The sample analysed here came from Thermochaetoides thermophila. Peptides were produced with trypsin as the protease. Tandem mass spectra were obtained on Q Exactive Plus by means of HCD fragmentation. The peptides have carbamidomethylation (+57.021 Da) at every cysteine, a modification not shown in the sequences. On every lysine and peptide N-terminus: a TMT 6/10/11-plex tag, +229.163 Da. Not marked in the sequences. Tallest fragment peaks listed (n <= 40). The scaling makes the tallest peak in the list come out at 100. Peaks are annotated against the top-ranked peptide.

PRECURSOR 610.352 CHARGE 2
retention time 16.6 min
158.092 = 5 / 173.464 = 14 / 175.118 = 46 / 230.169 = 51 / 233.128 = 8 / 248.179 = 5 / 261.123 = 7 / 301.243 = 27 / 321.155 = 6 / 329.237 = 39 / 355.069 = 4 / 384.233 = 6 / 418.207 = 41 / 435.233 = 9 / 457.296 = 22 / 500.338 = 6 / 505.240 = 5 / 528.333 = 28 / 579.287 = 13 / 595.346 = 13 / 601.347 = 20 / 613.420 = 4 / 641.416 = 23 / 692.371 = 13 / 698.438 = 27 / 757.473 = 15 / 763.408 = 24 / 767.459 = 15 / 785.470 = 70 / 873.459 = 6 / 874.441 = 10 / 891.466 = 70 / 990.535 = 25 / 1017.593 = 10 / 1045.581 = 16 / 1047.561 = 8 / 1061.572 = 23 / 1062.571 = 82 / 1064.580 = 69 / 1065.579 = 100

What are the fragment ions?
175.118: y1 | 435.233: y3 | 579.287: y5 | 692.371: y6 | 763.408: y7 | 891.466: y8 | 329.237: b1 | 457.296: b2 | 528.333: b3 | 641.416: b4 | 698.438: b5 | 785.470: b6 | 1045.581: b8 | 158.092: y1-NH3 | 321.155: y2-NH3 | 418.207: y3-NH3 | 505.240: y4-NH3 | 873.459: y8-H2O | 874.441: y8-NH3 | 767.459: b6-H2O | 301.243: a1 | 500.338: a3 | 613.420: a4 | 757.473: a6 | 1017.593: a8 | 601.347: precursor-H2O²⁺ | 233.128: PY-CO internal | 261.123: PY internal | 230.169: tag ion

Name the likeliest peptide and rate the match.
#1 VQALGSPYR (prob. 0.99)

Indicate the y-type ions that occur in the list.
y1, y3, y5, y6, y7 and y8.

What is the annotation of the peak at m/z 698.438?
The signal at m/z 698.438 corresponds to b5, namely the first 5 residues (VQALG), charge 1+.

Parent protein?
V-type proton ATPase catalytic subunit A (CTHT_0027860, G0S792, Chaetomium thermophilum), residues 590 to 598.

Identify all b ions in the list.
b1, b2, b3, b4, b5, b6 and b8.